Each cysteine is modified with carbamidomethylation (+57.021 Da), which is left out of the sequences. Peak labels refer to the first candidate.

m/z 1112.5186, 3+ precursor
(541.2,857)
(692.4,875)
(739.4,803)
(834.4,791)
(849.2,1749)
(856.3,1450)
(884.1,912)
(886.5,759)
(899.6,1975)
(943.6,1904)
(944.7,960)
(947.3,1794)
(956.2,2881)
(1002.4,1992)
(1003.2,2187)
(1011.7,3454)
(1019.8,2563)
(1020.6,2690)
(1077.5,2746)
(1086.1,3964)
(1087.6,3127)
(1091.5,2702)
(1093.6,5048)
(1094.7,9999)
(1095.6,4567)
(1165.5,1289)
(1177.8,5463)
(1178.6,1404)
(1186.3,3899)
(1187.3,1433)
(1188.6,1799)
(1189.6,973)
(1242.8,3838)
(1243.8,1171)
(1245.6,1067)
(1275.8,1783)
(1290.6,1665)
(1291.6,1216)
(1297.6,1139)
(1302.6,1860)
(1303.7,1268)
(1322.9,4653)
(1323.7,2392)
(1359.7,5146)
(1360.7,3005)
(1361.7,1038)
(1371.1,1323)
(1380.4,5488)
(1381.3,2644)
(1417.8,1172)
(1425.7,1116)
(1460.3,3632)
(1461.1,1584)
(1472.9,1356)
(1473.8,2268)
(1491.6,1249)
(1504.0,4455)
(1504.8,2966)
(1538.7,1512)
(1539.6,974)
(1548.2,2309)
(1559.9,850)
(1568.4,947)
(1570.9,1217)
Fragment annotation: 739.4 is y(7)+, 886.5 is y(8)+, 943.6 is y(9)+, 1087.6 is y(11)+, 1188.6 is y(12)+, 1245.6 is y(13)+, 1302.6 is y(14)+, 1359.7 is y(15)+, 1472.9 is y(16)+, 1559.9 is y(17)+, 849.2 is y(18)++, 899.6 is y(19)++, 956.2 is y(20)++, 1093.6 is y(22)++, 1186.3 is y(24)++, 1242.8 is y(25)++, 1322.9 is y(26)++, 1380.4 is y(27)++, 1460.3 is y(28)++, 1504.0 is y(29)++, 1568.4 is y(30)++, 692.4 is b(6)+, 1297.6 is b(11)+, 1538.7 is b(13)+, 1491.6 is b(29)++, 834.4 is b(7)-H2O+, 947.3 is b(8)-H2O+ or y(20)-H2O++, 1425.7 is b(12)+ or b(28)-H2O++, 944.7 is y(9)+ isotope, 1189.6 is y(12)+ isotope, 1303.7 is y(14)+ isotope, 1360.7 is y(15)+ isotope, 1539.6 is b(13)+ isotope
ID: EAESCDCLQGFQLTHSLGGGTGSGM[Oxidation]GTLLISK[Label:13C(6)15N(2)] (0.60); or EAESCDCLQGFQLTHSLGGGTGSGM[Oxidation]GTLLLSK[Label:13C(6)15N(2)] (0.40)
I/L variants: identical fragment masses.
Observed mass: 3334.534 Da

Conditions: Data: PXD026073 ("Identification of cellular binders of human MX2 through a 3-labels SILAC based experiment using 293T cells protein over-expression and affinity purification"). Source organism: Homo sapiens. SILAC-labelled 293T cells transfected with tagged constructs; streptavidin affinity purification; pooled samples on SDS-PAGE, in-gel trypsin digestion; nanoLC C18 reversed phase, Orbitrap Velos Pro, data-dependent Top20 CID. Sample conditions: strain: 293T; material: cell lysate; extract: streptavidin affinity purification. The peptides result from digestion with trypsin. Analysis was carried out on LTQ Orbitrap Velos. Fragments were measured at unit resolution, so match them within 0.5 m/z.